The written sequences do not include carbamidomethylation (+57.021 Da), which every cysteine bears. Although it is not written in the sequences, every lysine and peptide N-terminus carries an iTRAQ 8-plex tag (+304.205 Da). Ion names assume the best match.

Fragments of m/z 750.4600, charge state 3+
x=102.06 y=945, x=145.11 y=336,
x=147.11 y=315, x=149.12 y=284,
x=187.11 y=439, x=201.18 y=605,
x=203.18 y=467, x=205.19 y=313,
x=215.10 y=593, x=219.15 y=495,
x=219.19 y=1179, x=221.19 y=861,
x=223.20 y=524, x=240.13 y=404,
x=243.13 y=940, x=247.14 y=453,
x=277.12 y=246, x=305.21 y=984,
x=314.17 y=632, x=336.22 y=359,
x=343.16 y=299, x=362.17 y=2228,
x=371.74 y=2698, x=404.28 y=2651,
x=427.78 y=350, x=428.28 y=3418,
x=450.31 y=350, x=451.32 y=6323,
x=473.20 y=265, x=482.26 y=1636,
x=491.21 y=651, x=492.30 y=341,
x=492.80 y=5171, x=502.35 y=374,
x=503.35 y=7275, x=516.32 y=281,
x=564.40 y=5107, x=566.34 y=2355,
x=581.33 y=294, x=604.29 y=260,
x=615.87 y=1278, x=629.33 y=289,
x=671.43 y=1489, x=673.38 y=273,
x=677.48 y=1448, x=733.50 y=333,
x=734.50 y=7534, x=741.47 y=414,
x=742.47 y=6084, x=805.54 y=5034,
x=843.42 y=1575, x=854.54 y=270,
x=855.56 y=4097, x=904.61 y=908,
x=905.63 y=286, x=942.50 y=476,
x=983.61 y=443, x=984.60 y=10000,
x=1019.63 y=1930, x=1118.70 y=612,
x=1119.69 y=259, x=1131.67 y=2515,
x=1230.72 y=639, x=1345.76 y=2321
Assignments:
* 984.60 = b7
* 734.50 = y4
* 503.35 = b2
* 451.32 = y1
* 742.47 = b5
* 564.40 = y2
* 805.54 = y5
* 855.56 = b6
* 404.28 = b1
* 1131.67 = b8
* 1345.76 = b10
* 362.17 = internal FVD
* 1019.63 = y7
* 482.26 = internal PAALE
* 671.43 = b4
* 677.48 = y3
* 305.21 = tag ion
* 102.06 = imm. E
* 243.13 = internal LE
* 904.61 = y6
* 491.21 = internal EFVD
* 1230.72 = b9
* 314.17 = internal ALE
* 1118.70 = y8
* 215.10 = internal VD
* 219.15 = internal FV-CO
* 247.14 = internal FV
* 187.11 = internal VD-CO
* 240.13 = internal PAA
* 343.16 = internal DVAG
* 629.33 = internal PAALEF
* 277.12 = internal EF
Matches: {"VVPAALEFVDVAGLIK": "almost certain, 99%"}
Modified residues: only the fixed ones | Monoisotopic mass: 2248.3656 Da | Mass error: -3.3 ppm | Explained intensity: 74% | Bonds covered: 14 of 15 | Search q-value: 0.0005 | Protein: Obg-like ATPase homolog (PTTT1_LOCUS25621, A0A8J9T6V9) | Residues: 23-38 | Species: Phaeodactylum tricornutum | Order not fixed by the main ion series: P3-A4

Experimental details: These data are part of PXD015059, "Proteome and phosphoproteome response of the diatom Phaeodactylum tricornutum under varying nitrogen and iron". organism=Phaeodactylum tricornutum. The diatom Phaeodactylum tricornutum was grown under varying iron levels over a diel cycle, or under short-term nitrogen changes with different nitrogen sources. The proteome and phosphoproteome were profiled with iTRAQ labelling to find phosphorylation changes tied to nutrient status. Experimental condition: material: cells. Peptides were produced with trypsin as the protease. Acquisition was done on LTQ Orbitrap Velos.